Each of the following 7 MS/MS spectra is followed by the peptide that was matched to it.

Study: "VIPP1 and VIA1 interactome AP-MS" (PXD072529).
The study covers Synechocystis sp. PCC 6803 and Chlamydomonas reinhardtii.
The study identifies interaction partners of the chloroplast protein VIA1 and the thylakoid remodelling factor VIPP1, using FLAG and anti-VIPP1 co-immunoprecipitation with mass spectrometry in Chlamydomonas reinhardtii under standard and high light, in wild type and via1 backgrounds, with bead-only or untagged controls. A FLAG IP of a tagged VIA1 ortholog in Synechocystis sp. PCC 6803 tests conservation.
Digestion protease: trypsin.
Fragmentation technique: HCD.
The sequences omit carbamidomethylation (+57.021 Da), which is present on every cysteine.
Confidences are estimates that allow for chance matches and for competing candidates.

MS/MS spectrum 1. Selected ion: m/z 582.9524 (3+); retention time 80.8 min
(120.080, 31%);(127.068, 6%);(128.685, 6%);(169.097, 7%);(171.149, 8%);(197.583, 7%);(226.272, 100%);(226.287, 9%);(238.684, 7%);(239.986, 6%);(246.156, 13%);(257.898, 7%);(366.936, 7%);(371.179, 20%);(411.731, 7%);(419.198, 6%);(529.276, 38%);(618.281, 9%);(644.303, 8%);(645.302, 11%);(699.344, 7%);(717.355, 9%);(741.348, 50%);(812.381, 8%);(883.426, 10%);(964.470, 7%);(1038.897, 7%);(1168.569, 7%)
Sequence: EAFQAAVFAAPDGPEAR, almost certain
Bonds covered: 8 of 16
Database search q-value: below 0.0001
Peak assignments: 120.080 [immonium F], 169.097 [AP internal], 246.156 [y2], 371.179 [y7^2], 529.276 [y5], 618.281 [b6], 644.303 [y6], 699.344 [b7-18], 717.355 [b7], 741.348 [y7], 812.381 [y8], 883.426 [y9]

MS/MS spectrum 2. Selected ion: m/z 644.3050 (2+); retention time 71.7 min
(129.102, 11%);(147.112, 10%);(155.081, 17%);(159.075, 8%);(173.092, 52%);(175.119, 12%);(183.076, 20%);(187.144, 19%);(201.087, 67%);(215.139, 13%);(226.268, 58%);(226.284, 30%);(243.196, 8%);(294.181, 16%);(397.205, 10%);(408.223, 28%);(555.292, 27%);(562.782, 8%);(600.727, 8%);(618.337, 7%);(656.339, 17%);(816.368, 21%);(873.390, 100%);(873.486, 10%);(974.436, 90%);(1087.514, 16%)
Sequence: EALTGCTFNFK, almost certain
Bonds covered: 9 of 10
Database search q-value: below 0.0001
Peak assignments: 129.102 [y1-18], 147.112 [y1], 159.075 [TG internal], 173.092 [a2], 183.076 [b2-18], 187.144 [LT-28 internal], 201.087 [b2], 215.139 [LT internal], 294.181 [y2], 397.205 [b4-18], 408.223 [y3], 555.292 [y4], 656.339 [y5], 816.368 [y6], 873.390 [y7], 974.436 [y8], 1087.514 [y9]

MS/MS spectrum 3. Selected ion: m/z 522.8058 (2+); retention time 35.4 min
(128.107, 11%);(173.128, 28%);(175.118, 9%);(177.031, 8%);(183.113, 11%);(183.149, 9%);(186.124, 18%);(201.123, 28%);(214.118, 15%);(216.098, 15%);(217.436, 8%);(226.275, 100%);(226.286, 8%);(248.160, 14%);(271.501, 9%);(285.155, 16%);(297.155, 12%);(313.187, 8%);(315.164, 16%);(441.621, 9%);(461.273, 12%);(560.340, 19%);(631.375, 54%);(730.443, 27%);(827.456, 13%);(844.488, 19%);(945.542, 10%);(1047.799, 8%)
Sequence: VTNVAVNVTK, almost certain
Bonds covered: 7 of 9
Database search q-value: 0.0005
Peak assignments: 173.128 [a2], 183.113 [b2-18], 186.124 [NV-28 internal], 201.123 [b2], 214.118 [NV internal], 216.098 [TN internal], 248.160 [y2], 285.155 [NVA internal], 297.155 [b3-18], 313.187 [VNV internal], 315.164 [b3], 461.273 [y4], 560.340 [y5], 631.375 [y6], 730.443 [y7], 827.456 [y8-17], 844.488 [y8], 945.542 [y9]

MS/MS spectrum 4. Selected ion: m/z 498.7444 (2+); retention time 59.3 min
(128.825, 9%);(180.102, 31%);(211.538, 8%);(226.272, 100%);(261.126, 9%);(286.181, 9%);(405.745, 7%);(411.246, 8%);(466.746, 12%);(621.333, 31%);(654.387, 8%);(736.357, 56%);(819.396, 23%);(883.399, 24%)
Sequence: IM(+15.99)DGLFER, highly likely
Bonds covered: 3 of 7
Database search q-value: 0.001
Peak assignments: 261.126 [b2], 466.746 [precursor-64^2], 621.333 [y5], 736.357 [y6], 819.396 [y7-64], 883.399 [y7]

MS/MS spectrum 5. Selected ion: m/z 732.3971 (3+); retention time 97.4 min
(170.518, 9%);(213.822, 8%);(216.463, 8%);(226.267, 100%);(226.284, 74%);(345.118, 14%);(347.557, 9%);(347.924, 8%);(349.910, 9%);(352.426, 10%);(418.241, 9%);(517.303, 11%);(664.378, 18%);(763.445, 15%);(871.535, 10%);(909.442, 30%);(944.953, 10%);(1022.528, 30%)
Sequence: SAAPRPDDVLPAELVFVTAAR, highly likely
Bonds covered: 5 of 20
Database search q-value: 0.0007
Peak assignments: 418.241 [y4], 664.378 [y6], 763.445 [y7], 909.442 [b9], 1022.528 [b10]

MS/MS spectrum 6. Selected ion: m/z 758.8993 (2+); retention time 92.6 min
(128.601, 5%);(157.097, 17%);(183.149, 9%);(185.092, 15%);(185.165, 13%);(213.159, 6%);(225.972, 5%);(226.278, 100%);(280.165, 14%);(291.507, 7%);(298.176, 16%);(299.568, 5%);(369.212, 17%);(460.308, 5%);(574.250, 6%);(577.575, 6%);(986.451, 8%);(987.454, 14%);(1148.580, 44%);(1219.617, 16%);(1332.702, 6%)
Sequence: SPIAPDVDFDTLVK, highly likely
Bonds covered: 4 of 13
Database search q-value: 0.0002
Peak assignments: 157.097 [a2], 185.092 [b2], 185.165 [LV-28 internal], 213.159 [LV internal], 280.165 [b3-18], 298.176 [b3], 369.212 [b4], 460.308 [y4], 574.250 [PDVDF internal], 1148.580 [y10], 1219.617 [y11], 1332.702 [y12]

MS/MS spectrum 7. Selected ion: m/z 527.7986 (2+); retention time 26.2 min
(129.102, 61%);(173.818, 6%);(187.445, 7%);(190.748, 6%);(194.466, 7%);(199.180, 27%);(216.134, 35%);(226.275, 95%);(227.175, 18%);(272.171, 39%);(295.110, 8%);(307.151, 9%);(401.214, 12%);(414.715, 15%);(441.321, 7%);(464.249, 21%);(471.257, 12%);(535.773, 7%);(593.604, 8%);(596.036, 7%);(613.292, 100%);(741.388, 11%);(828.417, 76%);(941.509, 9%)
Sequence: ILSKPDEPR, almost certain
Bonds covered: 6 of 8
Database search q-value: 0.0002
Peak assignments: 199.180 [a2], 216.134 [SK internal], 227.175 [b2], 272.171 [y2], 307.151 [y5^2], 401.214 [y3], 414.715 [y7^2], 471.257 [y8^2], 613.292 [y5], 741.388 [y6], 828.417 [y7], 941.509 [y8]